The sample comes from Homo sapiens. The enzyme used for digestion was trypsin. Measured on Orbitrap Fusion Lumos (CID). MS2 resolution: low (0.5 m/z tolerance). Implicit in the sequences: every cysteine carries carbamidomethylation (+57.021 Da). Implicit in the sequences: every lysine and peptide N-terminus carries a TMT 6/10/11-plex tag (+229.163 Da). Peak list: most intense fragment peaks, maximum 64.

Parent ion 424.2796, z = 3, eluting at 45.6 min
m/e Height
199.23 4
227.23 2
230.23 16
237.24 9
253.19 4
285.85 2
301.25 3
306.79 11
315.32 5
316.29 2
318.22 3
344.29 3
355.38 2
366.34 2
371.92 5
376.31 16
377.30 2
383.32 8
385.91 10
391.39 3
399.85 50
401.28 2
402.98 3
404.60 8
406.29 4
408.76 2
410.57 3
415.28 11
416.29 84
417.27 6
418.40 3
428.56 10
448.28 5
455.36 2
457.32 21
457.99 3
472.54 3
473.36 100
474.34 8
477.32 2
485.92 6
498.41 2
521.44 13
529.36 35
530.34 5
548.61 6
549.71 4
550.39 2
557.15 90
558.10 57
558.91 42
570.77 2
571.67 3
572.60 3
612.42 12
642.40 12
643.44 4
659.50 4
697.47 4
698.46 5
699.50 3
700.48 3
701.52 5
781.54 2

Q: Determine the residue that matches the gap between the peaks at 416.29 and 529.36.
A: Measured gap 113.07 versus residue mass 113.08: a match to leucine or isoleucine (L/I).

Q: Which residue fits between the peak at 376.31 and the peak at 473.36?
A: Gap of 97.05 observed, consistent with residue mass 97.05 for proline (P).

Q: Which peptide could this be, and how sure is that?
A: ADLIRPK (confident)

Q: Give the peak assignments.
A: 237.24 (y2++), 301.25 (b1+), 371.92 (y4++), 376.31 (y1+), 377.30 (y1+ iso1), 399.85 (b5++), 416.29 (b2+), 417.27 (b2+ iso1), 428.56 (y5++), 448.28 (b6++), 455.36 (y2-H2O+), 473.36 (y2+), 474.34 (y2+ iso1), 485.92 (y6++), 529.36 (b3+), 530.34 (b3+ iso1), 612.42 (y3-NH3+), 642.40 (b4+), 643.44 (b4+ iso1)